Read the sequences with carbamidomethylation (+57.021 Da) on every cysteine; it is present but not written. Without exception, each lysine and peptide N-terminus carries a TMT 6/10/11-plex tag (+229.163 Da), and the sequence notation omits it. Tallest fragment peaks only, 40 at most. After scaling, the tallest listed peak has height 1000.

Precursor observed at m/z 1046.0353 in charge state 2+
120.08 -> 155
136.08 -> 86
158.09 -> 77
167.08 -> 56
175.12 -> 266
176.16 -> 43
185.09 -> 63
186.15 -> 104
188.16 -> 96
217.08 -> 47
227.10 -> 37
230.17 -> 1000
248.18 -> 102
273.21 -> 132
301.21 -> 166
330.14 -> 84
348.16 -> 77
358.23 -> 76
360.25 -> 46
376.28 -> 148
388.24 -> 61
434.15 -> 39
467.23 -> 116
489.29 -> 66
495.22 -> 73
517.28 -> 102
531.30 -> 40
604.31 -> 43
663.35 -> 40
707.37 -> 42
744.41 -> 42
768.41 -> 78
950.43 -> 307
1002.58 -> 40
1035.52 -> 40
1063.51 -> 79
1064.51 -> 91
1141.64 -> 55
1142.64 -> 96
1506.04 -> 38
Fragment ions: [(175.12, "y1 +R"), (768.41, "y6"), (1141.64, "y9 +LIF"), (301.21, "b1 +A"), (388.24, "b2 +S"), (517.28, "b3 +E"), (604.31, "b4 +S"), (950.43, "b8"), (1063.51, "b9 +L"), (158.09, "y1-NH3"), (273.21, "a1"), (360.25, "a2"), (489.29, "a3"), (1035.52, "a9"), (330.14, "internal PSY-H2O"), (348.16, "internal PSY"), (495.22, "internal FPSY"), (120.08, "imm F"), (136.08, "imm Y"), (230.17, "whole tag"), (1064.51, "b9 iso1")]
Suggested sequence: ASESSSGDLIFPSYFVR [very high]
Modifications: only the fixed ones
Monoisotopic mass: 2090.0523 Da
Intensity explained: 71%
Observed mass: 2090.056 Da
Residues whose order the peaks leave open: S5-D8, I10-F11, P12-V16

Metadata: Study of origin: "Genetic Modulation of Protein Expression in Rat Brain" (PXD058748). The origin of the sample is Rattus norvegicus. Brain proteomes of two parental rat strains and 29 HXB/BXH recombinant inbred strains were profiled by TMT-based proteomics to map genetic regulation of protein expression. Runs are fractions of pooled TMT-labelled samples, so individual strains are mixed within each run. Recorded for this sample: material: whole brain. The sample was digested using trypsin. The spectra come from Orbitrap Fusion, and fragmentation was by HCD.